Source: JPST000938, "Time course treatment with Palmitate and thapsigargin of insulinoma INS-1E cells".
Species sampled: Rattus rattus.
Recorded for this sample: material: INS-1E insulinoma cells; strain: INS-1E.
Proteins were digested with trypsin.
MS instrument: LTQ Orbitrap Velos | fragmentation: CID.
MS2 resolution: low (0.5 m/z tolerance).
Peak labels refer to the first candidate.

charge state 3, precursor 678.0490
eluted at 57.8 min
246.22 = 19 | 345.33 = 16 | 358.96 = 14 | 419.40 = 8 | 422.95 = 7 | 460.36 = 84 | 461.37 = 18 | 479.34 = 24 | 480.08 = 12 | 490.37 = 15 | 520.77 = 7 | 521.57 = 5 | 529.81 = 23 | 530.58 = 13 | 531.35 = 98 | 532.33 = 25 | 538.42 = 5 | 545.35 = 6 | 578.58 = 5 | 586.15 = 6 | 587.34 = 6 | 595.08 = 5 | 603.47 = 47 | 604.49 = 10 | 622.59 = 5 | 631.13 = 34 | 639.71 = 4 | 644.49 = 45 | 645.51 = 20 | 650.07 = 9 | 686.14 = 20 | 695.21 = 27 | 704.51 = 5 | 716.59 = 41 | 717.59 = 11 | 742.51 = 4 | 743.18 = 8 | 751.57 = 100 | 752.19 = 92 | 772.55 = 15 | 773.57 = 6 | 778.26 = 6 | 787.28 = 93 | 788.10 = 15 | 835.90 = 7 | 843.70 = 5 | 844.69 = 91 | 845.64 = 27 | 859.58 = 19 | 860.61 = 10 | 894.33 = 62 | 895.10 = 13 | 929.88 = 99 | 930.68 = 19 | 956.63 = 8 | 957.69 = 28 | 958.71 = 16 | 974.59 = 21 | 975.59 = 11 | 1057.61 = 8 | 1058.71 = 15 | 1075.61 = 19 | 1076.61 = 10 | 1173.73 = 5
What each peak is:
246.22	y2 +AR
345.33	y3 +V
460.36	y4 +D
531.35	y5 +A
644.49	y6 +I
772.55	y7 +Q
859.58	y8 +S
974.59	y9 +D
1075.61	y10 +T
538.42	y10^2+
595.08	y11^2+ +L
419.40	b1 +[+304.2054]-N
490.37	b2 +A
603.47	b3 +L
716.59	b4 +L
358.96	b4^2+
957.69	b6 +QL
1058.71	b7 +T
1173.73	b8 +D
587.34	b8^2+
631.13	b9^2+ +S
695.21	b10^2+ +Q
751.57	b11^2+ +I
787.28	b12^2+ +A
894.33	b14^2+ +DV
929.88	b15^2+ +A
956.63	y9-H2O
1057.61	y10-H2O
650.07	y12-H2O^2+
578.58	b8-H2O^2+
686.14	b10-H2O^2+
742.51	b11-H2O^2+
778.26	b12-H2O^2+
844.69	b13^2+ or b5
461.37	y4 13C
532.33	y5 13C
604.49	b3 13C
645.51	y6 13C
717.59	b4 13C
773.57	y7 13C
860.61	y8 13C
958.71	b6 13C
975.59	y9 13C
1076.61	y10 13C
Match: [+304.2054]-NALLQLTDSQIADVAR
Est. probability: 99%
Theoretical neutral mass: 2031.1267 Da; Error: -0.8 ppm; Precursor neutral mass: 2031.125 Da